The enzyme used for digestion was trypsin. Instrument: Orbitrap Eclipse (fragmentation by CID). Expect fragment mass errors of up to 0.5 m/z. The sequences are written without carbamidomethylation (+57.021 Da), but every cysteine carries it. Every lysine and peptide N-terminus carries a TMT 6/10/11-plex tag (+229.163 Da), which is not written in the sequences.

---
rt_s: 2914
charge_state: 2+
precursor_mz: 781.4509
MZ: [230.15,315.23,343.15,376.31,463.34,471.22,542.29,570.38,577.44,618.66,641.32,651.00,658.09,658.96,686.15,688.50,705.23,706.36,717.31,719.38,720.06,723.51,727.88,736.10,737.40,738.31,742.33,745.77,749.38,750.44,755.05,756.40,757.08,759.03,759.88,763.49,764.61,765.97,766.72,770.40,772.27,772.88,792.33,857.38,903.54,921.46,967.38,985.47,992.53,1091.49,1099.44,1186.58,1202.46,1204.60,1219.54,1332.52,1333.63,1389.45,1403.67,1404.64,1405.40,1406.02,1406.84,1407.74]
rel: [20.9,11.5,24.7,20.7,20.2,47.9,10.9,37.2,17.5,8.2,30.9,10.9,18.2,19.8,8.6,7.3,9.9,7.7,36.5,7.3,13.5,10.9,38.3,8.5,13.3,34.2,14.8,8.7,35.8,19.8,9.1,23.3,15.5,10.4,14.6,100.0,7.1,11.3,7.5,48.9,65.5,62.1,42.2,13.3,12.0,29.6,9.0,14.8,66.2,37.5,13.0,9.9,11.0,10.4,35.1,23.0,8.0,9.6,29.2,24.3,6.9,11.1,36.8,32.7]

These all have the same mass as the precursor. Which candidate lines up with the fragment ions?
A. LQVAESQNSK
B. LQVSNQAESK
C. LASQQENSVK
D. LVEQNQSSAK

LQVAESQNSK (A).

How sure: confident
Fragment assignments:
* 992.53 = y7
* 772.27 = prec-18^2
* 770.40 = b5
* 471.22 = b2
* 792.33 = y5
* 1091.49 = y8
* 570.38 = b3
* 1219.54 = y9
* 641.32 = b4
* 921.46 = y6
* 343.15 = b1
* 376.31 = y1
* 463.34 = y2
* 985.47 = b7
* 857.38 = b6
* 1099.44 = b8
* 315.23 = a1
* 542.29 = a3
* 705.23 = y4
* 1186.58 = b9
* 967.38 = b7-18
* 688.50 = y4-17